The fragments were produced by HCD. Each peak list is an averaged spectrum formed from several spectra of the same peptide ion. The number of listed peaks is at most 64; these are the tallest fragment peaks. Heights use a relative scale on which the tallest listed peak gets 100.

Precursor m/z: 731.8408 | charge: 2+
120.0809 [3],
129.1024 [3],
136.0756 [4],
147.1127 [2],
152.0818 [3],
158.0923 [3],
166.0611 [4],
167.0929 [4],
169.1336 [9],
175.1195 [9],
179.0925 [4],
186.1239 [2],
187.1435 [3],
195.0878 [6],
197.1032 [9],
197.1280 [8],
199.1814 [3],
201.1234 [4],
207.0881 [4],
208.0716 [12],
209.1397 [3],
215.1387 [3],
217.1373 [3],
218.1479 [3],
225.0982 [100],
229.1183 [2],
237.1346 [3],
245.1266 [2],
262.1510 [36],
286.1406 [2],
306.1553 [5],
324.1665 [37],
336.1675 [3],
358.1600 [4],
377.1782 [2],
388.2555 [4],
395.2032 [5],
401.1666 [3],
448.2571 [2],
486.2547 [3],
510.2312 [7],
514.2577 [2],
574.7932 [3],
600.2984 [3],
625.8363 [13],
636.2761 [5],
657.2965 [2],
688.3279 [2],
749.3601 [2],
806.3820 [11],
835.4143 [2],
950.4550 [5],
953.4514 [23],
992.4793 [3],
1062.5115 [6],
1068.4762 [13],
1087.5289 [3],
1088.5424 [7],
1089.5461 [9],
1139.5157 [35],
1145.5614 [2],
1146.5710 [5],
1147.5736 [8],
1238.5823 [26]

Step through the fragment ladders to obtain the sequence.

Precursor m/z 731.8408 at 2+ works out to 1461.667 Da neutral mass.

The y series goes from the C-terminus, and its starting value is water plus a proton (19.018):
y1 175.1195: +156.1017 = R
y2 262.1510: +87.0315 = S
y3 377.1782: +115.0272 = D
y5 636.2761: +259.0979 = tentatively C + R, or M + Q, order unknown
y6 749.3601: +113.0840 = L/I
y7 806.3820: +57.0219 = G
y8 953.4514: +147.0694 = F
y9 1068.4762: +115.0248 = D
y10 1139.5157: +71.0395 = A
y11 1238.5823: +99.0666 = V
MH+ - last y ion: 224.09 = tentatively H + S, order unknown

b ions in order from the N-terminus, measured from a proton (1.007):
b2 225.0982: +224.0909 = tentatively H + S, order unknown
b3 324.1665: +99.0683 = V
b4 395.2032: +71.0367 = A
b5 510.2312: +115.0280 = D
b6 657.2965: +147.0653 = F

Result: [gap 224.0909]VADFGL[gap 259.0979]DSR, incomplete where a mass is shown. Mass does not tell L from I, so L stands for either.

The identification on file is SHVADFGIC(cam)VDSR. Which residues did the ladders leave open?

224.0909 = SH (calculated 224.091)
259.0979 = C(cam)V (calculated 259.099)
Its calculated mass is 1461.667 Da, and the precursor gives 1461.667.

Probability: 0.99
Annotated peaks: {"120.0809": "imm(F)", "158.0923": "y1-NH3", "175.1195": "y1", "197.1032": "a2", "207.0881": "b2-H2O", "209.1397": "HV-CO internal", "225.0982": "b2", "237.1346": "HV internal", "245.1266": "y2-NH3", "262.1510": "y2", "286.1406": "VAD internal", "306.1553": "b3-H2O", "324.1665": "b3", "377.1782": "y3", "395.2032": "b4", "510.2312": "b5", "636.2761": "y5", "657.2965": "b6", "688.3279": "y12²⁺", "749.3601": "y6", "806.3820": "y7", "953.4514": "y8", "1068.4762": "y9", "1139.5157": "y10", "1238.5823": "y11"}